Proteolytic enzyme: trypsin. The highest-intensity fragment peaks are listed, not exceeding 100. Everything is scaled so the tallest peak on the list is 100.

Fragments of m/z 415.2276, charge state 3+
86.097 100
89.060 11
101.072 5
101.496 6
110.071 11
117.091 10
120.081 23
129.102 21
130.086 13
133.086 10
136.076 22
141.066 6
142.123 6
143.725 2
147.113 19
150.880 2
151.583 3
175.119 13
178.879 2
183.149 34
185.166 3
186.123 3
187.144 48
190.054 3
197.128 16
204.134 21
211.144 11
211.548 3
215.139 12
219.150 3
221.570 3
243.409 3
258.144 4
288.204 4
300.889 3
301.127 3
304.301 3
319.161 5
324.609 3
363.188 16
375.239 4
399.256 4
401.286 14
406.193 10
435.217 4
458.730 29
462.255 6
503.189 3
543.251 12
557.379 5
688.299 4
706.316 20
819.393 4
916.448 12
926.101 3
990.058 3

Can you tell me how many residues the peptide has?
Residues: 11.

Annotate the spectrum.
[(86.10, "imm L/I"), (110.07, "imm H"), (129.10, "y1-18"), (130.09, "y1-17"), (136.08, "imm Y"), (147.11, "y1"), (183.15, "internal-LP-28"), (186.12, "y2-18"), (187.14, "a2"), (197.13, "b2-18"), (204.13, "y2"), (211.14, "internal-LP"), (215.14, "b2"), (301.13, "internal-YH"), (319.16, "y3"), (406.19, "y4"), (458.73, "y8^2+"), (503.19, "internal-YHSN[Deamidated]"), (543.25, "y5"), (688.30, "y6-18"), (706.32, "y6"), (819.39, "y7"), (916.45, "y8")]

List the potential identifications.
ITLPIYHSN[Deamidated]GK
Confidence: confident, 99%

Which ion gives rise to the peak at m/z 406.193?
The signal at m/z 406.193 is annotated y4: the last 4 residues (SNGK), charge 1+.

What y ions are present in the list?
y1, y2, y3, y4, y5, y6, y7 and y8.